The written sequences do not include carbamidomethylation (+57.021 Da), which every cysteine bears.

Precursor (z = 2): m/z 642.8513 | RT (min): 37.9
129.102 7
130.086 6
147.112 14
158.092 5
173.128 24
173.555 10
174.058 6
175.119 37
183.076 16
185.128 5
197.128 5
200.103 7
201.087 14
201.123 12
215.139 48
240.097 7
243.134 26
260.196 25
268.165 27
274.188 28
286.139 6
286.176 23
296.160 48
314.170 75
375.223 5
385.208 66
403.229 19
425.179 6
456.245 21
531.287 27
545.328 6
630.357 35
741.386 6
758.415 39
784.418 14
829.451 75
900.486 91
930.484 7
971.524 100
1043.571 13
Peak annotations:
mz,ion
175.12,y1
274.19,y2
403.23,y3
531.29,y4
630.36,y5
758.42,y6
829.45,y7
900.49,y8
971.52,y9
201.09,b2
314.17,b3
385.21,b4
456.25,b5
158.09,y1-NH3
741.39,y6-NH3
183.08,b2-H2O
296.16,b3-H2O
286.18,a3
173.13,int(SL-CO)
185.13,int(LA)
200.10,int(AQ)
201.12,int(SL)
Match: (+42.01)-ASLAAAQVQEVR (confidence 50%) or (+42.01)-ASIAAAQVQEVR (confidence 50%)
Leucine and isoleucine cannot be told apart here.
Observed mass: 1283.688 Da
Further peaks fit a co-eluting peptide: ELLEQQGIDIK (2+, m/z 643.35): y1 147.11, b2 243.13, y2 260.20, y3 375.22, y5 545.33, y8 930.48, y9 1043.57

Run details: Digestion enzyme: trypsin. Spectra were acquired on Orbitrap Fusion.